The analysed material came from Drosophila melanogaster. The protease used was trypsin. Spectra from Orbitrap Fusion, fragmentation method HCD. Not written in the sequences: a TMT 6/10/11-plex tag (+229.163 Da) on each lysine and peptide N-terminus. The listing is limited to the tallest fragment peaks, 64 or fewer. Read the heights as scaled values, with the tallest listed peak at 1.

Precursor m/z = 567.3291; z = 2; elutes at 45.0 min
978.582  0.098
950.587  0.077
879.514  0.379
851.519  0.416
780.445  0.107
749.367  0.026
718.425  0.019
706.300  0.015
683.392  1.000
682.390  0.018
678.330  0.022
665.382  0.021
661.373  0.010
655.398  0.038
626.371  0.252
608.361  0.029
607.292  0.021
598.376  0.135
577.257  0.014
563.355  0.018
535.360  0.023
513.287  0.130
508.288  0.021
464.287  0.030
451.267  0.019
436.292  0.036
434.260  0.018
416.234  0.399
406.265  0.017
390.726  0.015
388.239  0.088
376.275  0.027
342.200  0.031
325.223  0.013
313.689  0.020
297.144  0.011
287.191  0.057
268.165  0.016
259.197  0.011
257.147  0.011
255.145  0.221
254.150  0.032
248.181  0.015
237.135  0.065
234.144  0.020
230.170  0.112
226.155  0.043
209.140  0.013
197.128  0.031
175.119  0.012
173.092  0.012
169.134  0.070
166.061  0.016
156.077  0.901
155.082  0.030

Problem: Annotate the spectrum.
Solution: 155.082 int(GP), 156.077 y1, 169.134 int(PV-28), 197.128 int(PV), 230.170 cleaved tag, 237.135 y2-18, 254.150 int(GPV), 255.145 y2, 259.197 a1, 268.165 int(PLG), 287.191 b1, 388.239 a2, 416.234 b2, 451.267 y4, 464.287 int(PLGPV), 508.288 y5, 513.287 b3, 563.355 int(PLGPVV), 598.376 a4, 608.361 b4-18, 626.371 b4, 655.398 a5, 665.382 b5-18, 683.392 b5, 718.425 y7, 780.445 b6, 851.519 a7, 879.514 b7, 950.587 a8, 978.582 b8

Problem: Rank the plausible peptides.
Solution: GEPLGPVVH
Assignment confidence: 0.99
Next best: -

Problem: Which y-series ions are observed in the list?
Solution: y1, y2, y4, y5 and y7.

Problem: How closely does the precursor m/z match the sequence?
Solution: Compared with the calculated m/z (567.3295), the error amounts to -0.6 ppm.

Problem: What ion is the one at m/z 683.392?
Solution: What appears at m/z 683.392 is b5, namely the first 5 residues (GEPLG), charge 1+.